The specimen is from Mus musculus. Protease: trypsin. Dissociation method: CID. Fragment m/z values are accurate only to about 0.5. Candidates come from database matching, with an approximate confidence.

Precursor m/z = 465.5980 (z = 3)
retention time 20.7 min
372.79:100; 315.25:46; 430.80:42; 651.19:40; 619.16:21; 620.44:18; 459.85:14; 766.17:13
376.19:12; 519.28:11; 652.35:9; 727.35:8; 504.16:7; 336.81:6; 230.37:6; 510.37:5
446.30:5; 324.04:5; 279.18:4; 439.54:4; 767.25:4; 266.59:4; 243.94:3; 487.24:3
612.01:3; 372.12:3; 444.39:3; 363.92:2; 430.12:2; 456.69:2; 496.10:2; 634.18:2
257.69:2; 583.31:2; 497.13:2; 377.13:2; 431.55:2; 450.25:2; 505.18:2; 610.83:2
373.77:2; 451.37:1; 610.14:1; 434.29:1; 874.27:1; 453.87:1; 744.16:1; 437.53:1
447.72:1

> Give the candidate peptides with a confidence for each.
- [+229.1629]-RQDDFQK[+229.1629] - 0.99

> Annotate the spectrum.
mz,ion
257.69,b2(2+)
315.25,b3(2+)
372.79,b4(2+)
376.19,y1
377.13,y1 iso1
446.30,b5(2+)
459.85,prec-H2O(3+)
487.24,y2-NH3
504.16,y2
505.18,y2 iso1
510.37,b6(2+)
634.18,y3-NH3
651.19,y3
652.35,y3 iso1
766.17,y4
767.25,y4 iso1

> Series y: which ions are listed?
y1, y2, y3 and y4.